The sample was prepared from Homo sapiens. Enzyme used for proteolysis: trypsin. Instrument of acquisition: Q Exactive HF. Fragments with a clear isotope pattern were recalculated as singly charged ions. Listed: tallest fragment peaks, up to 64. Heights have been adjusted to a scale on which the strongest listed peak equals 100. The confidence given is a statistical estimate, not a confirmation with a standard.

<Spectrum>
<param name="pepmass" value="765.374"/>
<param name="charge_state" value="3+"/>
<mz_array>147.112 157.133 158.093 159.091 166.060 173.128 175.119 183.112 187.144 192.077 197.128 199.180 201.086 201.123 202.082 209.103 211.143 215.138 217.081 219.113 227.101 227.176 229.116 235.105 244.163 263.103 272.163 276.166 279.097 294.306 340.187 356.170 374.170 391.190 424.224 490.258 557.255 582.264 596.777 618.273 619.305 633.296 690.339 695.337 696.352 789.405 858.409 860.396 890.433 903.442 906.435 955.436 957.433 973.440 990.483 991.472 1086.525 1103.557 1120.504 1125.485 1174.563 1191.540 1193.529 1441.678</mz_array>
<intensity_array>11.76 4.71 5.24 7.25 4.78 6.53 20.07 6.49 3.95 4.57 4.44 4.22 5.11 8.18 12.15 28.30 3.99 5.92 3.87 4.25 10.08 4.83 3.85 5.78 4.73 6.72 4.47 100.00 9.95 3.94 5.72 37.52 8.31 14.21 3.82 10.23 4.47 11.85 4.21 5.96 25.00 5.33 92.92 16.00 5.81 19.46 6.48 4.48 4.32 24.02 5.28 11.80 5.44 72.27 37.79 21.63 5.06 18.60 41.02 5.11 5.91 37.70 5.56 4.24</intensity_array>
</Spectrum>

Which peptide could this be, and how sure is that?
AHFPELYDFALSNVAEVDTR 99%

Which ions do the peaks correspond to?
158.093 is y1-NH3+ | 173.128 is internal LS-CO | 175.119 is y1+ | 183.112 is internal LS-H2O | 201.086 is internal AE | 201.123 is internal LS | 202.082 is internal SN | 209.103 is b2+ | 217.081 is internal DT | 219.113 is internal FA | 227.101 is internal PE | 229.116 is internal EV | 235.105 is internal DF-CO | 263.103 is internal DF | 276.166 is y2+ | 279.097 is internal YD | 340.187 is internal PEL | 356.170 is b3+ | 374.170 is y3-NH3+ | 391.190 is y3+ | 490.258 is y4+ | 582.264 is b5+ | 618.273 is internal PELYD | 619.305 is y5+ | 690.339 is y6+ | 695.337 is b6+ | 789.405 is y7+ | 858.409 is b7+ | 903.442 is y8+ | 955.436 is b8-H2O+ | 973.440 is b8+ | 990.483 is y9+ | 1086.525 is y10-NH3+ | 1103.557 is y10+ | 1120.504 is b9+ | 1191.540 is b10+

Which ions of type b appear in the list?
b2, b3, b5, b6, b7, b8, b9 and b10.

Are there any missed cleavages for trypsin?
None.

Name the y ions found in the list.
y1, y2, y3, y4, y5, y6, y7, y8, y9 and y10.

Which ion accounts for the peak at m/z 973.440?
The peak at m/z 973.440 is assigned to b8+, which represents the first 8 residues (AHFPELYD), charge 1+.